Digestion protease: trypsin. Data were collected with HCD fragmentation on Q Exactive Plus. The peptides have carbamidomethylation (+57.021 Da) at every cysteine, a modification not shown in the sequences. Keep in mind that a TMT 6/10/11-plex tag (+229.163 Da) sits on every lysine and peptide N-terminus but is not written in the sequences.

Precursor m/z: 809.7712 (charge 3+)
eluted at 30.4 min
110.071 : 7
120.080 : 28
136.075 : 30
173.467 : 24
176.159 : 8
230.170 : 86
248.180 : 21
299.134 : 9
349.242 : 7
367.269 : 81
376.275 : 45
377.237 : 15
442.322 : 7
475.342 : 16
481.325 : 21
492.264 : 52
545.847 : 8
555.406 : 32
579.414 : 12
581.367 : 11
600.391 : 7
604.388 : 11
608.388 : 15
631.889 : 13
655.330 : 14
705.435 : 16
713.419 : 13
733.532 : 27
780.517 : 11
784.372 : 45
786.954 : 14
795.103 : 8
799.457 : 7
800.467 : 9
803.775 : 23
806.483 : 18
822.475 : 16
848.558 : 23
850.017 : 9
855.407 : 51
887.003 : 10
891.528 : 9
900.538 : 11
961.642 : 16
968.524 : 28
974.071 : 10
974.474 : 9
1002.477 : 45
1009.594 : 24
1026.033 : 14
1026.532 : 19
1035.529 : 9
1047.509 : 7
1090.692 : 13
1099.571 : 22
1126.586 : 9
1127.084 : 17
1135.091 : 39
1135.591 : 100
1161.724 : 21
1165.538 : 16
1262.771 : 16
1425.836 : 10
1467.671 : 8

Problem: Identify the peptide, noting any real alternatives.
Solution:
1. FDYEAFYTAELDKK | almost certain

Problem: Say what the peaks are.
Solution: {"y1": 376.28, "y2": 733.53, "y2 2+": 367.27, "y3": 848.56, "y4": 961.64, "y4 2+": 481.33, "y5": 1090.69, "y5 2+": 545.85, "y6": 1161.72, "y6 2+": 581.37, "y7": 1262.77, "y7 2+": 631.89, "y8": 1425.84, "y8 2+": 713.42, "y9 2+": 786.95, "y10 2+": 822.48, "y11 2+": 887.00, "y12 2+": 968.52, "y13 2+": 1026.03, "b1": 377.24, "b2": 492.26, "b3": 655.33, "b4": 784.37, "b5": 855.41, "b6": 1002.48, "b7": 1165.54, "b13 2+": 1026.53, "a1": 349.24, "precursor-H2O 3+": 803.78, "Imm-F": 120.08, "Imm-Y": 136.08, "tag ion": 230.17}

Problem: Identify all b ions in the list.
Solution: b1, b2, b3, b4, b5, b6, b7 and b13.

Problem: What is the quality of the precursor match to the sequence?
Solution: Calculated m/z 809.7732 implies an error of -2.5 ppm.

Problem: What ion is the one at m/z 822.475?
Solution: The peak at m/z 822.475 comes from y10 2+, that is, the last 10 residues (AFYTAELDKK), charge 2+.

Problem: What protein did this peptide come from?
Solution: 5-aminolevulinate synthase, mitochondrial (CTHT_0024010, G0S542, Chaetomium thermophilum), residues 162 to 175.